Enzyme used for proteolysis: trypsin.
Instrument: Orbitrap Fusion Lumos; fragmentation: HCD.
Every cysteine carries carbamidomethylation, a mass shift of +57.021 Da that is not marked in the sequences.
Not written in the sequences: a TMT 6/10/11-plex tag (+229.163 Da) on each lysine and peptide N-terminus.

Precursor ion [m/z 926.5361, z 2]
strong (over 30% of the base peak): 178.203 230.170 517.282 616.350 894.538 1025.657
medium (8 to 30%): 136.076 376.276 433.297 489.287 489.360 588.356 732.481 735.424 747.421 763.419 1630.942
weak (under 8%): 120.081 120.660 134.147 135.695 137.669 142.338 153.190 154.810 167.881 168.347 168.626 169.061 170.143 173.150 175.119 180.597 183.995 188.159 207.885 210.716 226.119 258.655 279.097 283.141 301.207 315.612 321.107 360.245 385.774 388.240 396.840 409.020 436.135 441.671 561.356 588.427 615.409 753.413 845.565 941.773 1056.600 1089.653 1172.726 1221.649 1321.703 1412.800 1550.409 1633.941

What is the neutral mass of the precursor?
That works out to 1851.058 Da: (m/z − 1.00728) × 2.

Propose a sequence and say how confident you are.
* GTEVFPM(+15.99)LGSVLK (very high)

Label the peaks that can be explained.
| m/z | ion |
|---|---|
| 120.081 | immonium F |
| 230.170 | tag ion |
| 360.245 | a2 |
| 376.276 | y1 |
| 388.240 | b2 |
| 489.287 | a3 |
| 489.360 | y2 |
| 517.282 | b3 |
| 588.356 | a4 |
| 588.427 | y3 |
| 616.350 | b4 |
| 732.481 | y5 |
| 735.424 | a5 |
| 763.419 | b5 |
| 845.565 | y6 |
| 894.538 | precursor-64^2 |
| 1025.657 | y8-64 |
| 1089.653 | y8 |
| 1172.726 | y9-64 |
| 1412.800 | b12-64 |

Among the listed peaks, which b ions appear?
b2, b3, b4 and b5.

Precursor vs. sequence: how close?
Calc. m/z 926.5364, error -0.3 ppm.

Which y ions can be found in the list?
y1, y2, y3, y5, y6 and y8.

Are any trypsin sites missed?
Zero missed sites.